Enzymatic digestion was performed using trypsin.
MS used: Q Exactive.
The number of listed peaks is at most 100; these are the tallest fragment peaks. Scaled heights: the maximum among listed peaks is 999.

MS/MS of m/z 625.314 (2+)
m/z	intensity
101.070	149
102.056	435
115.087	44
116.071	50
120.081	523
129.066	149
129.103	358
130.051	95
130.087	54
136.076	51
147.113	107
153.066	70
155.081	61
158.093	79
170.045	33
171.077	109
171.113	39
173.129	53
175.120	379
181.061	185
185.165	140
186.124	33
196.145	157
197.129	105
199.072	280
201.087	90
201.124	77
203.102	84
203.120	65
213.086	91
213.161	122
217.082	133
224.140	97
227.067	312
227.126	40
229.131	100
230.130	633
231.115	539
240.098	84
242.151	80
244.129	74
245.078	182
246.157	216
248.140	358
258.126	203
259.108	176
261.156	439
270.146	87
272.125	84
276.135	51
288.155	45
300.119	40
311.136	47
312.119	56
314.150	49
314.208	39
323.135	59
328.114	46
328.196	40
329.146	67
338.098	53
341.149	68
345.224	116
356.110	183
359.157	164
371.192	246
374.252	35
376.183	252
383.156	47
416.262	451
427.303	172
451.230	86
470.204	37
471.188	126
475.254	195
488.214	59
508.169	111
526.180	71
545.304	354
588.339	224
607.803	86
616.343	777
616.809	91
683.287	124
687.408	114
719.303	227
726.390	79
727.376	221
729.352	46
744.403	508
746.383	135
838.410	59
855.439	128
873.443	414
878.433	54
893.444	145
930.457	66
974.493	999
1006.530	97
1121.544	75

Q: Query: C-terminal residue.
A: It is arginine (R).

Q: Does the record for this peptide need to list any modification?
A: No, nothing to report.

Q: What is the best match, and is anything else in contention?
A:
* QFTEQAEAVAR (secure, 99%)

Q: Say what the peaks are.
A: 974.493 y(9), 616.343 y(6), 120.081 immonium F, 744.403 y(7), 416.262 y(4), 102.056 immonium E, 873.443 y(8), 175.120 y(1), 248.140 a(2), 545.304 y(5), 371.192 AEAV internal, 727.376 y(7)-NH3, 246.157 y(2), 258.126 b(2)-H2O, 259.108 b(2)-NH3, 359.157 TEQ internal, 101.070 a(1), 855.439 y(8)-H2O, 345.224 y(3), 229.131 y(2)-NH3, 201.087 AE internal, 272.125 AEA internal, 158.093 y(1)-NH3, 726.390 y(7)-H2O, 341.149 TEQ-H2O internal, 329.146 EQA internal, 488.214 b(4)-H2O, 276.135 b(2), 311.136 EQA-H2O internal, 328.196 y(3)-NH3, 171.113 AV internal
Apparently also in the isolation window: QLIFNEEARK, 2+, precursor 624.34. Ions: 147.113 y(1), 242.151 b(2), 374.252 y(3), 746.383 y(6), 893.444 y(7), 1006.530 y(8)